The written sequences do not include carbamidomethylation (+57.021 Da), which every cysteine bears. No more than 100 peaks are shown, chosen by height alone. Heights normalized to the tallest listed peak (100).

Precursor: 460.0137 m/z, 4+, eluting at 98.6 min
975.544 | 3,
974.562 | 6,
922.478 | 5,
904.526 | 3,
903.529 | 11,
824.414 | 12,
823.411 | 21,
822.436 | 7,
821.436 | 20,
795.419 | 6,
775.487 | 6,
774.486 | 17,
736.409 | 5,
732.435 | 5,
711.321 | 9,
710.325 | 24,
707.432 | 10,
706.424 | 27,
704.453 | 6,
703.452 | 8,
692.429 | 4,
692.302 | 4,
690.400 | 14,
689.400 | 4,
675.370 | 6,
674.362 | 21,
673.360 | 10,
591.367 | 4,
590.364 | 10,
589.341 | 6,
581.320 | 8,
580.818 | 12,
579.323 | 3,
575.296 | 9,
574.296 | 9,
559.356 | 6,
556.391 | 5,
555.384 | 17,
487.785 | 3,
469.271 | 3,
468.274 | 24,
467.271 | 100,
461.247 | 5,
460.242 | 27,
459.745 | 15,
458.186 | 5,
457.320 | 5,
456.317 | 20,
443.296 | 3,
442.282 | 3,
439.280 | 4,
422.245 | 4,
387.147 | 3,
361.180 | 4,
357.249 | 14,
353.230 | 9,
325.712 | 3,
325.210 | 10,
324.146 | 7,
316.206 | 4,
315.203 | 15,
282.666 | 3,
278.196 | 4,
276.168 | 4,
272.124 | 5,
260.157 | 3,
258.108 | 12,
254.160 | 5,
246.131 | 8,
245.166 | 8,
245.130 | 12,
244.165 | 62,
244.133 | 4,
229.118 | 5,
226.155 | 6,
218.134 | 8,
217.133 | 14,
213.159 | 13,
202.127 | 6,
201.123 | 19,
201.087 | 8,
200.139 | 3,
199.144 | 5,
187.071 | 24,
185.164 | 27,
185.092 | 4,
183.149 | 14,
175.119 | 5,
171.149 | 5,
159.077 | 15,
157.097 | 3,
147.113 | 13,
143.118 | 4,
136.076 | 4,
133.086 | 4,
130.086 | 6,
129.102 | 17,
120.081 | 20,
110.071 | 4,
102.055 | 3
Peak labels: 147.11 y1; 315.20 y3; 443.30 y4; 590.36 y5; 703.45 y6; 774.49 y7; 903.53 y8; 974.56 y9; 487.79 y9 2+; 580.82 y11 2+; 254.16 b2; 353.23 b3; 467.27 b4; 282.67 b5 2+; 129.10 y1-H2O; 130.09 y1-NH3; 200.14 y2-H2O; 201.12 y2-NH3; 439.28 a4; 258.11 DAA internal; 272.12 AAE internal; 102.06 Imm-E; 120.08 Imm-F; 202.13 y2-NH3 iso1; 316.21 y3 iso1; 468.27 b4 iso1; 581.32 y11 2+ iso1; 591.37 y5 iso1; 704.45 y6 iso1; 775.49 y7 iso1; 904.53 y8 iso1
Proposed sequence: RPVNPIDAAEALFKPAK
Confidence: 90%
Alternatives: RPVNPLDAAEALFKPAK (5%)
The I/L forms fit the peaks equally well.
Molecular formula: C84H137N23O23
Matched intensity: 35%
Bond coverage: 13 of 16
Neutral mass: 1836.026 Da
Probable co-eluting peptide: WHIDTGLVVIPK [z=3] - 244.17 y2; 324.15 b2; 357.25 y3; 456.32 y4; 555.38 y5; 710.33 b6; 823.41 b7; 922.48 b8

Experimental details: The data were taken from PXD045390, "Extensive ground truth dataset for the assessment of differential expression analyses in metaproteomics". The peptides come from proteins digested with trypsin. These are HCD spectra acquired on Orbitrap Exploris 480.